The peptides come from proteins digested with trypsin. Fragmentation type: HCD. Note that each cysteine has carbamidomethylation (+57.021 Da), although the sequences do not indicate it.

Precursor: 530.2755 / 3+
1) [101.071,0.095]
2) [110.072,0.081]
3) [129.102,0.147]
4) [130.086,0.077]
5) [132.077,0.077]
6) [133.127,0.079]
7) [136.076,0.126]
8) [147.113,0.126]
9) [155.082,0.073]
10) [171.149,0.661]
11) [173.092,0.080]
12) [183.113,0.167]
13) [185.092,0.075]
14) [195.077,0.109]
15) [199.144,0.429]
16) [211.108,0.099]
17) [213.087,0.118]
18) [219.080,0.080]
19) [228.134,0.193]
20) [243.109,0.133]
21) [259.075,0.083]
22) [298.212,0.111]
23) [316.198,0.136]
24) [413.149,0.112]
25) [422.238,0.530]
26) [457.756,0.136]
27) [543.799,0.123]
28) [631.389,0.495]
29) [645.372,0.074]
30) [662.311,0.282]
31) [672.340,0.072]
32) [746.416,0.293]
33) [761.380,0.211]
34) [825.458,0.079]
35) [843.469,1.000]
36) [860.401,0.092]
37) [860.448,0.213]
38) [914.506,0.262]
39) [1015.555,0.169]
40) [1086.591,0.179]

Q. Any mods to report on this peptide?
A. Yes, report oxidation on M4.

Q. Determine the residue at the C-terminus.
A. It is lysine (K).

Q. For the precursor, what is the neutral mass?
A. Mass (neutral) 1587.805 Da, computed as (m/z − 1.00728) × 3.

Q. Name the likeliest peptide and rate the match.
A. INQM(ox)ATAPDSQRLK (99%)

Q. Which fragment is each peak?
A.
| m/z | ion |
|---|---|
| 101.07 | Imm-Q |
| 129.10 | y1-H2O |
| 130.09 | y1-NH3 |
| 147.11 | y1 |
| 155.08 | int. AT-H2O |
| 173.09 | int. AT |
| 185.09 | int. PD-CO |
| 211.11 | b2-NH3 |
| 213.09 | int. PD |
| 219.08 | int. M(ox)A |
| 228.13 | b2 |
| 243.11 | int. NQ |
| 316.20 | y5++ |
| 422.24 | y7++ |
| 457.76 | y8++ |
| 543.80 | y10++ |
| 631.39 | y5 |
| 672.34 | y12-H2O++ |
| 746.42 | y6 |
| 825.46 | y7-H2O |
| 843.47 | y7 |
| 914.51 | y8 |
| 1015.56 | y9 |
| 1086.59 | y10 |

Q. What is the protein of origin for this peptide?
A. Structural maintenance of chromosomes protein 3 (SMC3, Q9UQE7), residues 144 to 157.

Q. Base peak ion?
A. The ion y7 gives the peak at m/z 843.469; it corresponds to the last 7 residues (PDSQRLK), charge 1+.

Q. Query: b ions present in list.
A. b2.